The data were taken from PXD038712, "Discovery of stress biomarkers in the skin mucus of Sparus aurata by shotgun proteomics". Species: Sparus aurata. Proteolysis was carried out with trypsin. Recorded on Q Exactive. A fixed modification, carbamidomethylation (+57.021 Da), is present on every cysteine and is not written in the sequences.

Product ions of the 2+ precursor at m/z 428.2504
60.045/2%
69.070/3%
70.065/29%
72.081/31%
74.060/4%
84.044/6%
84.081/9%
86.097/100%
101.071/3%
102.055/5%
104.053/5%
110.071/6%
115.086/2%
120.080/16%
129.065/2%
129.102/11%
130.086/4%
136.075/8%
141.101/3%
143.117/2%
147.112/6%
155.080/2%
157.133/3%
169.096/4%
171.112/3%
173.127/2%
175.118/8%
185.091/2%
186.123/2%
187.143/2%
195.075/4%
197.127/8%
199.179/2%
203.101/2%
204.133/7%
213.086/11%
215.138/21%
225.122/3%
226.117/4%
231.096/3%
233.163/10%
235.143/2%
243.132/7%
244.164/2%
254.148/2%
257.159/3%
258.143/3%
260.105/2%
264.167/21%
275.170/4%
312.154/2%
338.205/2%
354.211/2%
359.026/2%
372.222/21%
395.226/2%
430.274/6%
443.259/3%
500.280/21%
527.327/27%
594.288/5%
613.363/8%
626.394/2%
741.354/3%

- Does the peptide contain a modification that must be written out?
  No, none.

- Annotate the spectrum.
  imm L/I	86.097
imm P	70.065
a2	215.138
y4	372.222
y6	500.280
y1-H2O	129.102
imm K-NH3	84.081
y7	613.363
b2	243.132
y2	204.133
imm E-H2O	84.044
y1	147.112
a1	102.055
internal AP	169.096
y3	275.170
y1-NH3	130.086
internal GAP	226.117
y3-NH3	258.143
internal GA-CO	101.071
b2-H2O	225.122
y5	443.259
internal IG	171.112
y3-H2O	257.159
internal AP-CO	141.101
y4-H2O	354.211
b3-H2O	338.205
b4-H2O	395.226
y2-H2O	186.123
internal GA	129.065
internal IG-CO	143.117

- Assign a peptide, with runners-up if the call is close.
  ELIGAPAGK - 99%

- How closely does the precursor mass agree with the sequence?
  Computed m/z 428.2504, giving +0.1 ppm error.

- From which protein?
  Argininosuccinate lyase (ASL, A0A671W5Y1), residues 163 to 171.

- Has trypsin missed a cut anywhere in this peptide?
  None were missed.

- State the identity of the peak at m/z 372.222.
  You are looking at y4 at m/z 372.222, which corresponds to the last 4 residues (PAGK), charge 1+.